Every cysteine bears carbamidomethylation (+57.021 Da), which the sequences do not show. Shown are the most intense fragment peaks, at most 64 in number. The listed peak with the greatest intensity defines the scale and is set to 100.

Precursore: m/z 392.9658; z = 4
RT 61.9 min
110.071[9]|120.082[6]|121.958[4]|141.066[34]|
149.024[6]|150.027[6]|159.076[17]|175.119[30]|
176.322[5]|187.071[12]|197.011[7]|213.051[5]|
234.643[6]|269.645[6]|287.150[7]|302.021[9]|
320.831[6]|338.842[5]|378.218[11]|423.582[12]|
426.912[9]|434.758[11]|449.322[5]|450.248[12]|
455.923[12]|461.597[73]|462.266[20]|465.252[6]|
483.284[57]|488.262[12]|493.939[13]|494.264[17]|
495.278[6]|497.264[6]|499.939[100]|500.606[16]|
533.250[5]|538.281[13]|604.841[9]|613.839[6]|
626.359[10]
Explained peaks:
ion	m/z
y1 +R	175.119
y3++ +HR	234.643
y6++ +SIS	378.218
y7++ +L	434.758
y8++ +P	483.284
y10+++ +FR	423.582
y11+++ +N	461.597
y12+++ +D	499.939
b2 +AD	187.071
y4-NH3	538.281
y4-NH3++	269.645
y10-NH3++	626.359
a2	159.076
int(DNFR)	533.250
immonium H	110.071
immonium F	120.082
Likeliest peptide: ADNFRPLSISHRR, probability 0.99
PTMs: none | Elemental formula: C67H109N25O19 | Precursor error: +0.6 ppm | Intensity explained: 61% | Cleavages seen: 8 of 12 | Observed mass: 1567.834 Da | Residues the ladder does not order: F4-R5, S8-S10, H11-R12

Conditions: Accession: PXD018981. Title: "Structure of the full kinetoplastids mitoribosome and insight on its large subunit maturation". Species listed for the study: Leishmania tarentolae and Trypanosoma cruzi cruzi. The peptides result from digestion with trypsin. Mass spectrometer: Q Exactive.